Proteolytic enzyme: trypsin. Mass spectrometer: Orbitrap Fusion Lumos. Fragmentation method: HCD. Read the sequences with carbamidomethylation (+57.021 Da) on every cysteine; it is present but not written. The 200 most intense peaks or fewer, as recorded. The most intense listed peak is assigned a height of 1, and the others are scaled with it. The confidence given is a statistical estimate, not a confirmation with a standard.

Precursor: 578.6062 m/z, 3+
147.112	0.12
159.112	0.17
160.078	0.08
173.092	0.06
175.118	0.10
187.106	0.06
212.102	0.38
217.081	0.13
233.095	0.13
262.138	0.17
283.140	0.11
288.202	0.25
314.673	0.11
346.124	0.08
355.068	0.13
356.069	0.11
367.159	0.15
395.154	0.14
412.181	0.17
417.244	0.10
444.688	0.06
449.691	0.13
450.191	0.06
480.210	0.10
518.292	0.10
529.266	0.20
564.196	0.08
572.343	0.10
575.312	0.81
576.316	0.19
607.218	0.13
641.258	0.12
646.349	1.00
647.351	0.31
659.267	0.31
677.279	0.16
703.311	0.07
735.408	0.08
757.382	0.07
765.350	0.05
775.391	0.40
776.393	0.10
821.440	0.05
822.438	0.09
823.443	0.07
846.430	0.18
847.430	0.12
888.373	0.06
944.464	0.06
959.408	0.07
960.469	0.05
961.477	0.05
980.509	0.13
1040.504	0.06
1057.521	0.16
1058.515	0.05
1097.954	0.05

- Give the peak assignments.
  175.118 = y1 | 212.102 = PN internal | 233.095 = b2 | 283.140 = PNA internal | 288.202 = y2 | 314.673 = y6-H2O++ | 346.124 = TED internal | 412.181 = PNAE internal | 417.244 = y3 | 518.292 = y4 | 529.266 = y10++ | 564.196 = b5 | 575.312 = y5 | 576.316 = y5 isotope | 646.349 = y6 | 647.351 = y6 isotope | 659.267 = b6-H2O | 677.279 = b6 | 757.382 = y7-H2O | 775.391 = y7 | 776.393 = y7 isotope | 846.430 = y8 | 847.430 = y8 isotope | 888.373 = b8 | 959.408 = b9 | 960.469 = y9 | 961.477 = y9 isotope | 1040.504 = y10-NH3 | 1057.521 = y10 | 1058.515 = y10 isotope

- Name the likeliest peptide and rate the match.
  MTEDSLPNAEAGTEIR
Est. probability: 99%

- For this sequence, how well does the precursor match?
  That is an error of +1.7 ppm, since the calculated m/z is 578.6052.

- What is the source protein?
  Integral membrane protein (MSMEG_4209, A0QZZ8), residues 1 to 16.

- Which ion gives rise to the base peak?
  m/z 646.349 corresponds to y6, i.e. the last 6 residues (AGTEIR), charge 1+.